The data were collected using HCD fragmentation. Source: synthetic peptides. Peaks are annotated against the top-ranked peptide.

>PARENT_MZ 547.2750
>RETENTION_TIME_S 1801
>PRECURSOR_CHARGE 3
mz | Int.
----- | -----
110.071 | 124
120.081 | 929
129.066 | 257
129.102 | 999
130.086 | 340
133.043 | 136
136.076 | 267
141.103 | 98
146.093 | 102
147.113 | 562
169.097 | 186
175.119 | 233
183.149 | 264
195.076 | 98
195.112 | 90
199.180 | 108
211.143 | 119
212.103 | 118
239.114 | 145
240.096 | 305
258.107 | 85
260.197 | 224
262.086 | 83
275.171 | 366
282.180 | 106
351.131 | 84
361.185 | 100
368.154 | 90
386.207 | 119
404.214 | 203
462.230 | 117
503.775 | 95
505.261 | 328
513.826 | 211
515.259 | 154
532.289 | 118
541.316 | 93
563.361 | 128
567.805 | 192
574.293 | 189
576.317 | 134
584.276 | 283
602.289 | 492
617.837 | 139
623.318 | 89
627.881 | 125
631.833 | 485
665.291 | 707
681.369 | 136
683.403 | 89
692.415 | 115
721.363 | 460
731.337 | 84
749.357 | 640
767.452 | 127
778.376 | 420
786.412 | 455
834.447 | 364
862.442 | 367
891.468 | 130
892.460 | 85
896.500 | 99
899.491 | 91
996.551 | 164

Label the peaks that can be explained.
147.113 is y1, 275.171 is y3, 404.214 is y4, 505.261 is y5, 665.291 is y6, 778.376 is y7, 891.468 is y8, 515.259 is b4, 602.289 is b5, 749.357 is b6, 862.442 is b7, 129.102 is y1-18, 130.086 is y1-17, 386.207 is y4-18, 584.276 is b5-18, 574.293 is a5, 721.363 is a6, 834.447 is a7, 129.066 is internal GA, 240.096 is internal EGA-18, 258.107 is internal EGA, 262.086 is internal C(cam)T, 120.081 is F immonium, 133.043 is C(cam) immonium

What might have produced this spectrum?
{"ERTQSFLIC(cam)TEGAK": "very strong"}